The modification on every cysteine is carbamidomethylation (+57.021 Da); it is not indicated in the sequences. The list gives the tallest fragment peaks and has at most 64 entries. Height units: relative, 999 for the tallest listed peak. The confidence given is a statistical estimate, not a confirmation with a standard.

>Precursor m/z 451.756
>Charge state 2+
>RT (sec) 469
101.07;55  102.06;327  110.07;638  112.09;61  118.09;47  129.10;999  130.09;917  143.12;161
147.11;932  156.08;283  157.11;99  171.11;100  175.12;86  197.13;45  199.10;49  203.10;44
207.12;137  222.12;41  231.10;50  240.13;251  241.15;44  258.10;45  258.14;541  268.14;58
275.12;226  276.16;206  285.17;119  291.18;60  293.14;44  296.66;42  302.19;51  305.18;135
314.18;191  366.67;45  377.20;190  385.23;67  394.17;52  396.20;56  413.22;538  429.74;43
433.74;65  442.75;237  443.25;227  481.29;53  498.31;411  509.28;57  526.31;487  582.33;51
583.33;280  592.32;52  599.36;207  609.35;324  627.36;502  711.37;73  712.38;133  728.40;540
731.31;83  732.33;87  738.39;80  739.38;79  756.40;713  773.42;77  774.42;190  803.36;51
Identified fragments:
y(1) 147.11
y(2) 276.16
y(3) 377.20
b(2) 285.17
b(3) 413.22
b(4) 526.31
b(5) 627.36
b(5)^2+ 314.18
b(6) 756.40
y(1)-18 129.10
y(1)-17 130.09
y(2)-18 258.14
b(2)-17 268.14
b(3)-17 396.20
b(4)-17 509.28
b(5)-18 609.35
b(5)-18^2+ 305.18
b(6)-18 738.39
b(6)-17 739.38
a(3) 385.23
a(4) 498.31
a(5) 599.36
a(6) 728.40
parent-18^2+ 442.75
parent-17^2+ 443.25
internal-TE-28 203.10
internal-TE 231.10
imm. Q 101.07
imm. E 102.06
imm. R-17 112.09
Best match: RQQLTEK
Conf.: secure
Mods: none
Chemical formula: C37H67N13O13
Calculated mass: 901.4981 Da
Share of listed intensity explained: 71%
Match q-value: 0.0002
Precursor neutral mass: 901.497 Da
Stretches of unproven order: R1-Q2

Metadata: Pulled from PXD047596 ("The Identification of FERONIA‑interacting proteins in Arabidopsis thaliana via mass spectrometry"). The specimen is from Arabidopsis thaliana. The peptides come from proteins digested with trypsin. Recorded with HCD fragmentation (instrument: Q Exactive HF-X).